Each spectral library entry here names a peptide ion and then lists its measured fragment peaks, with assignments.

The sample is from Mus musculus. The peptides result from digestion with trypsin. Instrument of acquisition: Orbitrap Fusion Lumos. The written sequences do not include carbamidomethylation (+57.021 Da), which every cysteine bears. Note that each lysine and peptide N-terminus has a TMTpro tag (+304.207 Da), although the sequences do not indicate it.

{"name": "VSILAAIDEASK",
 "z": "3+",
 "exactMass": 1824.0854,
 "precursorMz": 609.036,
 "peaks": [[120.08, 3.3], [123.08, 4.2], [136.08, 2.5], [149.04, 4.2], [152.06, 2.7], [157.13, 5.6, "internal LA-CO"], [167.05, 7.2], [169.09, 1.9], [185.13, 5.8, "internal LA"], [201.12, 2.0, "internal SI"], [217.08, 2.6, "internal DE-CO"], [221.08, 10.8], [223.08, 4.5], [225.04, 13.7], [226.04, 3.6], [227.04, 4.7], [229.12, 6.8, "internal ID"], [230.17, 9.5], [239.09, 16.2], [240.09, 2.7], [241.09, 7.7], [245.08, 9.6, "internal DE"], [299.06, 7.3], [300.15, 5.0, "internal AID"], [301.06, 3.9], [305.21, 8.4, "intact tag"], [316.11, 3.7, "internal DEA"], [323.18, 2.4], [346.97, 2.1], [358.16, 2.1, "internal IDE"], [358.74, 1.9], [359.03, 5.6], [361.03, 7.3], [371.19, 2.6, "internal AAID"], [388.29, 3.4], [404.28, 9.9, "b(1)"], [416.28, 2.2], [451.32, 35.9, "y(1)"], [473.30, 3.3, "b(2)-H2O"], [491.31, 15.7, "b(2)"], [520.34, 2.3, "y(2)-H2O"], [538.35, 56.9, "y(2)"], [576.40, 4.4, "a(3)"], [586.39, 7.1, "b(3)-H2O"], [591.33, 1.9], [591.38, 2.2, "y(3)-H2O"], [603.40, 3.0], [604.40, 71.1, "b(3)"], [618.41, 1.9], [689.49, 2.4, "a(4)"], [716.48, 2.7], [717.48, 100.0, "b(4)"], [720.42, 3.9, "y(4)-H2O"], [738.43, 11.1, "y(4)"], [760.53, 2.0, "a(5)"], [787.51, 2.0], [788.52, 88.8, "b(5)"], [835.45, 3.9, "y(5)-H2O"], [853.46, 23.6, "y(5)"], [858.56, 2.6], [859.56, 73.4, "b(6)"], [966.54, 2.5, "y(6)"], [1087.66, 2.3, "b(8)"], [1824.96, 48.9]]}
Posterior probability: 0.99

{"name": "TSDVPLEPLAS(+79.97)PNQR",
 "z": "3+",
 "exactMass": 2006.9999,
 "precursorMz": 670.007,
 "peaks": [[110.07, 4.1], [120.08, 3.5], [136.08, 4.0], [149.04, 4.2], [152.06, 3.8], [167.06, 3.9], [169.13, 5.0], [175.12, 7.1, "y(1)"], [183.15, 33.2, "internal PL-CO"], [185.09, 4.7], [211.14, 26.1, "internal PL"], [225.04, 5.5], [230.17, 7.2], [239.09, 4.1], [268.13, 5.7], [285.01, 9.4], [286.14, 10.6], [299.06, 9.0], [305.21, 7.9, "intact tag"], [340.19, 16.1, "internal PLE"], [341.02, 4.9], [343.01, 4.9], [351.20, 4.1], [355.07, 4.8], [356.07, 11.7], [359.03, 16.3], [360.03, 22.0], [361.02, 37.1], [388.29, 4.8], [402.72, 5.1], [406.26, 6.0, "b(1)"], [420.99, 3.4], [451.32, 24.3], [481.11, 6.4], [482.11, 9.1], [514.27, 33.7, "y(4)"], [548.37, 4.0], [583.29, 8.7, "y(5)-H3PO4"], [598.39, 8.4], [607.32, 4.4], [608.32, 100.0, "b(3)"], [650.21, 3.6], [654.33, 36.5, "y(6)-H3PO4"], [679.39, 11.1, "a(4)"], [706.39, 5.5], [707.39, 99.1, "b(4)"], [727.43, 7.8], [748.45, 4.0], [752.31, 4.5, "y(6)"], [767.41, 15.3, "y(7)-H3PO4"], [795.41, 5.6], [804.44, 4.2, "b(5)"], [847.44, 5.9], [864.47, 95.6, "y(8)-H3PO4"], [882.48, 11.8], [917.53, 9.0, "b(6)"], [923.55, 16.2], [962.44, 22.9, "y(8)"], [975.50, 7.0], [993.51, 12.7, "y(9)-H3PO4"], [1046.57, 10.9, "b(7)"], [1086.62, 5.2], [1106.59, 6.6, "y(10)-H3PO4"], [1241.74, 9.9]]}
Posterior probability: 0.99